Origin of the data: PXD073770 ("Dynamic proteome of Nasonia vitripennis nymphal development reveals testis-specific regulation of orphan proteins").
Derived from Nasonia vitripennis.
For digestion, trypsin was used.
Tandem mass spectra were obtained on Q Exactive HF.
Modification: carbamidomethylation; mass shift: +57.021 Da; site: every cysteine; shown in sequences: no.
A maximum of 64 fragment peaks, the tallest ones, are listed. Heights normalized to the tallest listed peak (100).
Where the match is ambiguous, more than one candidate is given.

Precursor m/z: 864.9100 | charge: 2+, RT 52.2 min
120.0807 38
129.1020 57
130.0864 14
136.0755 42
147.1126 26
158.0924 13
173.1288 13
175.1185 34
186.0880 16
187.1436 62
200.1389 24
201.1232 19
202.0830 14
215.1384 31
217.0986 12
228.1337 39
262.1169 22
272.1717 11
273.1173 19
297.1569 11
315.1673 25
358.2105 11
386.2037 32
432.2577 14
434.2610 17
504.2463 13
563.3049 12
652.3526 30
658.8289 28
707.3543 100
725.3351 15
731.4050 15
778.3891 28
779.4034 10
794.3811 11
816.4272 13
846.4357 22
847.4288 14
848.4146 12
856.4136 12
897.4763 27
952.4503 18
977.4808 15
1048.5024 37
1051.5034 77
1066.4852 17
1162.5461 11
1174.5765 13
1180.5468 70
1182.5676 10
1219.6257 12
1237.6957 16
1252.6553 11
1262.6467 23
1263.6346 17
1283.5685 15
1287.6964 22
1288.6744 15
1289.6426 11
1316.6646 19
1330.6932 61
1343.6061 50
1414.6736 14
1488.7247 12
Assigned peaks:
147.1126,y1+ +K
434.2610,y4+ +SSL
563.3049,y5+ +E
778.3891,y7+ +SQ
1051.5034,y9+ +WS
1180.5468,y10+ +E
1343.6061,y11+ +Y
201.1232,b2+ +LS
315.1673,b3+ +N
386.2037,b4+ +A
129.1020,y1-H2O+
130.0864,y1-NH3+
1162.5461,y10-H2O+
297.1569,b3-H2O+
173.1288,a2+
358.2105,a4+
273.1173,int. SNA
136.0755,Y immonium
Assignment: LSNAYEWSSQESSLK
Posterior probability: 0.99
PTMs: none | Formula: C75H113N19O28 | Monoisotopic mass: 1727.8002 Da | Precursor error: +3.0 ppm | Intensity explained: 35% | Taxon: Nasonia vitripennis | Precursor neutral mass: 1727.805 Da | Order not shown by the fragments: L1-S2, W7-S8, S9-Q10, S12-L14